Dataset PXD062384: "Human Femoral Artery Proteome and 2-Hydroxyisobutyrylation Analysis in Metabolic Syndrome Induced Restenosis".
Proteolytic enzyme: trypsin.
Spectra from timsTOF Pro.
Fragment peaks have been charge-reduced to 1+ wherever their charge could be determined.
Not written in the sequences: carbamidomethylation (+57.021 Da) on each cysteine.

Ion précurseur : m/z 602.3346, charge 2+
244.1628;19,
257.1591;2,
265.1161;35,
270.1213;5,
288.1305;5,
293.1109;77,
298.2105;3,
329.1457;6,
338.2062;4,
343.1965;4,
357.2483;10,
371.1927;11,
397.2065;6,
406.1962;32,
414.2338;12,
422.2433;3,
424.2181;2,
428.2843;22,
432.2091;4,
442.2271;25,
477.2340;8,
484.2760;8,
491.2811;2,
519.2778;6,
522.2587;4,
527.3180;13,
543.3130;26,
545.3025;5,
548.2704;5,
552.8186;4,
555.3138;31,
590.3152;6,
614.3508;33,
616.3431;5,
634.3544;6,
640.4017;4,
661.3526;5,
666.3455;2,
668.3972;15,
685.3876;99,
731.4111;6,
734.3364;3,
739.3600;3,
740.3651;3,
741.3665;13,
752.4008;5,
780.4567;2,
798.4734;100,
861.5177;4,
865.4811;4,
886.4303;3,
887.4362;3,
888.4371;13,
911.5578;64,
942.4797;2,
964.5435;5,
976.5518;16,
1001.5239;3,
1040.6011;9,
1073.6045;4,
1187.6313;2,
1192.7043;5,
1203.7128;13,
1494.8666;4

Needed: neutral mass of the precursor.
From (m/z − 1.00728) × 2 we get 1202.655 Da.

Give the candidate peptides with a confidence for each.
YEILAAN[Deamidated]AIPK, probability 99%

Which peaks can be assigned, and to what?
244.1628  y2
357.2483  y3
428.2843  y4
543.3130  y5
614.3508  y6
685.3876  y7
343.1965  y7^2
798.4734  y8
911.5578  y9
1040.6011  y10
293.1109  b2
406.1962  b3
519.2778  b4
590.3152  b5
661.3526  b6
942.4797  b9-H2O
265.1161  a2
491.2811  a4
298.2105  internal ILA
329.1457  internal AAN[Deamidated]A
371.1927  internal LAAN[Deamidated]
397.2065  internal N[Deamidated]AIP

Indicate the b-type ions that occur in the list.
b2, b3, b4, b5 and b6.

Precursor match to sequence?
Since the calculated m/z is 602.3346, the error works out to 0.0 ppm.

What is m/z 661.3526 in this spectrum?
m/z 661.3526 = b6; the first 6 residues (YEILAA), charge 1+.

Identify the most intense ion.
The signal at m/z 798.4734 corresponds to y8, namely the last 8 residues (LAANAIPK), charge 1+.